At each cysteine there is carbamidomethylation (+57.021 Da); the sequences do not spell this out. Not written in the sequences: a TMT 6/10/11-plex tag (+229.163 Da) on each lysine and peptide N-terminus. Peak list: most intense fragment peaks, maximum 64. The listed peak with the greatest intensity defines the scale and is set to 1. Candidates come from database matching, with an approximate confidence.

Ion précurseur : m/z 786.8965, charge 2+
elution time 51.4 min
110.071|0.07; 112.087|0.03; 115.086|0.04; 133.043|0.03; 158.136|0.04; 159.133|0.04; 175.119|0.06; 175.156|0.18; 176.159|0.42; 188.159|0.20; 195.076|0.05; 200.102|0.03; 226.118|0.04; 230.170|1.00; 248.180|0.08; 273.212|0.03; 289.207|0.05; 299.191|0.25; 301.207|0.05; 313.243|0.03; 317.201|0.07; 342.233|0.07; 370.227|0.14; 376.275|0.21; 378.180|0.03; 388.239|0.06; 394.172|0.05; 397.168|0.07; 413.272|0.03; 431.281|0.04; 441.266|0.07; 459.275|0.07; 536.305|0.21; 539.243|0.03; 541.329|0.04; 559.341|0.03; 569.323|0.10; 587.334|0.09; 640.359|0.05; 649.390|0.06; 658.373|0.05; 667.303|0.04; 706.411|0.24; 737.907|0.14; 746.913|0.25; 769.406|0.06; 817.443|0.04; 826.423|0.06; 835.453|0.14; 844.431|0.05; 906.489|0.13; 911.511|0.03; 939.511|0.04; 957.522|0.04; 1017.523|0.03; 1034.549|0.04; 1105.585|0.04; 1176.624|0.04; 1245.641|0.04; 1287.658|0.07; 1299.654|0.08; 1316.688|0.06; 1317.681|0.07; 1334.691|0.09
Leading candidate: S[Phospho]AAQAEGLCK
Chance of being right: 0.99
Formula: C57[13C]8H112N15[15N]2O23PS
Mass error: +0.0 ppm
Intensity explained: 49%
Source protein: Dol-P-Man:Man(5)GlcNAc(2)-PP-Dol alpha-1,3-mannosyltransferase (ALG3, Q92685)
Residues: 13-22
Precursor neutral mass: 1571.778 Da
Peptide ends: one end was not made by the enzyme
Assigned peaks:
110.071|0.07 [unassigned]; 112.087|0.03 [unassigned]; 115.086|0.04 [unassigned]; 133.043|0.03 [C(cam) immonium]; 158.136|0.04 [unassigned]; 159.133|0.04 [unassigned]; 175.119|0.06 [unassigned]; 175.156|0.18 [unassigned]; 176.159|0.42 [unassigned]; 188.159|0.20 [unassigned]; 195.076|0.05 [unassigned]; 200.102|0.03 [unassigned]; 226.118|0.04 [unassigned]; 230.170|1.00 [whole tag]; 248.180|0.08 [unassigned]; 273.212|0.03 [unassigned]; 289.207|0.05 [unassigned]; 299.191|0.25 [unassigned]; 301.207|0.05 [unassigned]; 313.243|0.03 [unassigned]; 317.201|0.07 [unassigned]; 342.233|0.07 [unassigned]; 370.227|0.14 [b2-H3PO4]; 376.275|0.21 [y1]; 378.180|0.03 [unassigned]; 388.239|0.06 [unassigned]; 394.172|0.05 [unassigned]; 397.168|0.07 [b1]; 413.272|0.03 [unassigned]; 431.281|0.04 [unassigned]; 441.266|0.07 [b3-H3PO4]; 459.275|0.07 [unassigned]; 536.305|0.21 [y2]; 539.243|0.03 [b3]; 541.329|0.04 [unassigned]; 559.341|0.03 [unassigned]; 569.323|0.10 [b4-H3PO4]; 587.334|0.09 [unassigned]; 640.359|0.05 [b5-H3PO4]; 649.390|0.06 [y3]; 658.373|0.05 [unassigned]; 667.303|0.04 [b4]; 706.411|0.24 [y4]; 737.907|0.14 [precursor-H3PO4 2+]; 746.913|0.25 [unassigned]; 769.406|0.06 [b6-H3PO4]; 817.443|0.04 [y5-H2O]; 826.423|0.06 [b7-H3PO4]; 835.453|0.14 [y5]; 844.431|0.05 [unassigned]; 906.489|0.13 [y6]; 911.511|0.03 [unassigned]; 939.511|0.04 [b8-H3PO4]; 957.522|0.04 [unassigned]; 1017.523|0.03 [y7-NH3]; 1034.549|0.04 [y7]; 1105.585|0.04 [y8]; 1176.624|0.04 [y9]; 1245.641|0.04 [unassigned]; 1287.658|0.07 [unassigned]; 1299.654|0.08 [unassigned]; 1316.688|0.06 [unassigned]; 1317.681|0.07 [unassigned]; 1334.691|0.09 [unassigned]

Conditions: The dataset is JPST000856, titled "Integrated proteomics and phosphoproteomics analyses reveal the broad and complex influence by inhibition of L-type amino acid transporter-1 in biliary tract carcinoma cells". The biological material was derived from Homo sapiens. Recorded for this sample: strain: KKU-100; material: biliary tract cancer cells; extract: IMAC phosphopeptide enrichment. Digestion enzyme: trypsin. Data were collected on Q Exactive.